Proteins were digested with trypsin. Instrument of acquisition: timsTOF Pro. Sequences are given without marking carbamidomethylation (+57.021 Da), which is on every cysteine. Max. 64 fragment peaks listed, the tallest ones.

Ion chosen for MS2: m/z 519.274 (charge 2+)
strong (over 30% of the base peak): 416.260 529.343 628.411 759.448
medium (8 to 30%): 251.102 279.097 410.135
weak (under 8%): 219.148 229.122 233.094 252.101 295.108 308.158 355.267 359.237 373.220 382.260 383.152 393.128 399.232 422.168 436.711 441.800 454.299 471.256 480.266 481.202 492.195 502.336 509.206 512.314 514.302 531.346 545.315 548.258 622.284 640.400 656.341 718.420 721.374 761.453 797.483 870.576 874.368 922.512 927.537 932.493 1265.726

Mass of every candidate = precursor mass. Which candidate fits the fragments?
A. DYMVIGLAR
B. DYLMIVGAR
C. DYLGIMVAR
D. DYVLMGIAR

A, i.e. DYMVIGLAR. Count of matched b and y ions: 10 for A, 3 for B, 3 for C and 6 for D.

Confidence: 99%
Assigned peaks:
ion	m/z
a2	251.102
b2	279.097
internal YM	295.108
y3	359.237
y4-NH3	399.232
b3	410.135
y4	416.260
b4	509.206
y5-NH3	512.314
y5	529.343
b5	622.284
y6	628.411
y7	759.448
y8	922.512